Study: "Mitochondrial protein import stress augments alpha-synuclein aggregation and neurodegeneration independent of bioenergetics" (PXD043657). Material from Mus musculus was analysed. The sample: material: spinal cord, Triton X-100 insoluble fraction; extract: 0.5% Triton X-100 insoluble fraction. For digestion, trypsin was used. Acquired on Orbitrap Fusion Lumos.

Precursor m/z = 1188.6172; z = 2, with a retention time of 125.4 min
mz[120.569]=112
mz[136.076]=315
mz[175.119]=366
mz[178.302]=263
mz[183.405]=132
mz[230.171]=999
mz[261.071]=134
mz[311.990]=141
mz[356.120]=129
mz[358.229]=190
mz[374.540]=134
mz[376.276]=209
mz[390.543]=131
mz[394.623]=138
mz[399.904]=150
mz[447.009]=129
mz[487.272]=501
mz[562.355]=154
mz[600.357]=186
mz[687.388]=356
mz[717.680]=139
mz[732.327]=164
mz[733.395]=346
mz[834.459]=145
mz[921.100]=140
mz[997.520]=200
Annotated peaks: imm Y 136.076; intact tag 230.171; b1 358.229; y1 376.276; b2 487.272; y2 562.355; b3 600.357; b4 687.388; b5 834.459; b6 997.520
First choice: (tmt)-QELSFYSIPEFDEWK(tmt)
Probability: 99%
Modifications: a TMT 6/10/11-plex tag on the N-terminus and a TMT 6/10/11-plex tag on K15
Calculated mass: 2375.2091 Da
Cleavages seen: 8 of 14
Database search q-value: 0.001
From protein: DNA topoisomerase 2-beta (Top2b, Q64511)